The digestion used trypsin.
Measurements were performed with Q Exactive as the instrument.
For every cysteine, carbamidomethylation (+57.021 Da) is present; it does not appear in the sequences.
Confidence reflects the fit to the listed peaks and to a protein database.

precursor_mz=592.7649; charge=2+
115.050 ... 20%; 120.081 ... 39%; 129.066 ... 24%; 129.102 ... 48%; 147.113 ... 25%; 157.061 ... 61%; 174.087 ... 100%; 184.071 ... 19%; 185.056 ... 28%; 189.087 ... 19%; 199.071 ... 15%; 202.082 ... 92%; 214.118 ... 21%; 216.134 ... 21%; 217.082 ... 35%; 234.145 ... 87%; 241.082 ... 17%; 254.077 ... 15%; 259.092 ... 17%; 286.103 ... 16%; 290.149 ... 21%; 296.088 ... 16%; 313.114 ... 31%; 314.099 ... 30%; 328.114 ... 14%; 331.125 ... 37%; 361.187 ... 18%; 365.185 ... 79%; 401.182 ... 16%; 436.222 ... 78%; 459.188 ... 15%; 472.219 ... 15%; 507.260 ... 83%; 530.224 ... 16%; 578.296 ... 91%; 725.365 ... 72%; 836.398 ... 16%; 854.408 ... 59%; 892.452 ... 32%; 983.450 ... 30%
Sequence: NSEEFAAAMSK
Assignment confidence: near certain, 99%
Lower-ranked matches: none close
Modifications: none
Elemental formula: C49H77N13O19S
Calculated monoisotopic mass: 1183.5179 Da
Matched intensity: 83%
Bonds covered: 9 of 10
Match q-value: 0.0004
Neutral mass: 1183.515 Da
Fragment matches: 120.081 (immonium F) | 129.102 (y1-H2O) | 147.113 (y1) | 174.087 (a2) | 184.071 (b2-H2O) | 185.056 (b2-NH3) | 189.087 (internal SE-CO) | 199.071 (internal SE-H2O) | 202.082 (b2) | 214.118 (internal AAA) | 216.134 (y2-H2O) | 217.082 (internal SE) | 234.145 (y2) | 241.082 (internal EE-H2O) | 259.092 (internal EE) | 290.149 (internal FAA) | 313.114 (b3-H2O) | 314.099 (b3-NH3) | 331.125 (b3) | 361.187 (internal FAAA) | 365.185 (y3) | 436.222 (y4) | 507.260 (y5) | 578.296 (y6) | 725.365 (y7) | 836.398 (y8-H2O) | 854.408 (y8) | 983.450 (y9)